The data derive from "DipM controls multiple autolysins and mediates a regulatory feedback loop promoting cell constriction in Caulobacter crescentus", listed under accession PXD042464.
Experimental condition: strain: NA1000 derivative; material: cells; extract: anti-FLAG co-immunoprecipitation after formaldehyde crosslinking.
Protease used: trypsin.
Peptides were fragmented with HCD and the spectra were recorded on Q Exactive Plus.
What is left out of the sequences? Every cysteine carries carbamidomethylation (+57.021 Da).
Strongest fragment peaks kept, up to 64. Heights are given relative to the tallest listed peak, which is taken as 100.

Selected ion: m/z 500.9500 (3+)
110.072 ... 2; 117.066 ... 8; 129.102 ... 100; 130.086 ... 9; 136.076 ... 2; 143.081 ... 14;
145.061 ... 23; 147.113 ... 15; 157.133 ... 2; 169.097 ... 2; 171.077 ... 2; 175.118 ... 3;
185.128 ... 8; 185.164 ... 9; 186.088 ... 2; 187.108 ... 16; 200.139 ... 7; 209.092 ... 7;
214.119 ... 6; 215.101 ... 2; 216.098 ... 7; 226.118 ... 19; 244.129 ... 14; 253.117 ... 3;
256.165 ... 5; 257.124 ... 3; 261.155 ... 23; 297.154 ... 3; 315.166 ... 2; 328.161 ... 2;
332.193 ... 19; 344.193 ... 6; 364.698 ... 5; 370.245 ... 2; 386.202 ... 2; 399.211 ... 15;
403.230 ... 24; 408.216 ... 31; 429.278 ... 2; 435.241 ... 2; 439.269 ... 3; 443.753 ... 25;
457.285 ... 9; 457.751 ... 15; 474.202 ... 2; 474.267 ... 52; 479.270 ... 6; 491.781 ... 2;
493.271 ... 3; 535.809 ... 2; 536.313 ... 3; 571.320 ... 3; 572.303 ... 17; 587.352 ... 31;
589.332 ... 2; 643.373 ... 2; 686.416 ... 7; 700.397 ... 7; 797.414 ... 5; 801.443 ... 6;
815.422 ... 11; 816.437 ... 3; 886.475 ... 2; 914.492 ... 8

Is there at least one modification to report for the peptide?
No modification to report.

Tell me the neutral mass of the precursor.
Mass (neutral) 1499.828 Da, computed as (m/z − 1.00728) × 3.

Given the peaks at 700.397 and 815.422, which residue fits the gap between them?
The gap is 115.025, which matches aspartate (D), residue mass 115.027.

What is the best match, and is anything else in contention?
SGAKLDKDVIAAANK, 99%

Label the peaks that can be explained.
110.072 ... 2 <?>; 117.066 ... 8 <a2>; 129.102 ... 100 <y1-H2O>; 130.086 ... 9 <y1-NH3>; 136.076 ... 2 <?>; 143.081 ... 14 <internal AA>;
145.061 ... 23 <b2>; 147.113 ... 15 <y1>; 157.133 ... 2 <internal IA-CO>; 169.097 ... 2 <?>; 171.077 ... 2 <?>; 175.118 ... 3 <?>;
185.128 ... 8 <internal IA>; 185.164 ... 9 <?>; 186.088 ... 2 <internal AN>; 187.108 ... 16 <internal DV-CO>; 200.139 ... 7 <internal AK>; 209.092 ... 7 <?>;
214.119 ... 6 <internal AAA>; 215.101 ... 2 <internal DV>; 216.098 ... 7 <b3>; 226.118 ... 19 <?>; 244.129 ... 14 <y2-NH3>; 253.117 ... 3 <?>;
256.165 ... 5 <internal IAA>; 257.124 ... 3 <internal AAN>; 261.155 ... 23 <y2>; 297.154 ... 3 <?>; 315.166 ... 2 <y3-NH3>; 328.161 ... 2 <internal AAAN>;
332.193 ... 19 <y3>; 344.193 ... 6 <b4>; 364.698 ... 5 <?>; 370.245 ... 2 <internal GAKL>; 386.202 ... 2 <y4-NH3>; 399.211 ... 15 <b8-H2O++>;
403.230 ... 24 <y4>; 408.216 ... 31 <b8++>; 429.278 ... 2 <?>; 435.241 ... 2 <?>; 439.269 ... 3 <b5-H2O>; 443.753 ... 25 <?>;
457.285 ... 9 <?>; 457.751 ... 15 <b9++>; 474.202 ... 2 <?>; 474.267 ... 52 <y5>; 479.270 ... 6 <?>; 491.781 ... 2 <?>;
493.271 ... 3 <?>; 535.809 ... 2 <?>; 536.313 ... 3 <?>; 571.320 ... 3 <?>; 572.303 ... 17 <b6>; 587.352 ... 31 <y6>;
589.332 ... 2 <?>; 643.373 ... 2 <y12++>; 686.416 ... 7 <y7>; 700.397 ... 7 <b7>; 797.414 ... 5 <b8-H2O>; 801.443 ... 6 <y8>;
815.422 ... 11 <b8>; 816.437 ... 3 <?>; 886.475 ... 2 <?>; 914.492 ... 8 <b9>

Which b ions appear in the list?
b2, b3, b4, b6, b7, b8 and b9.

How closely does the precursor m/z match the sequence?
The error is -1.7 ppm, given a calculated m/z of 500.9509.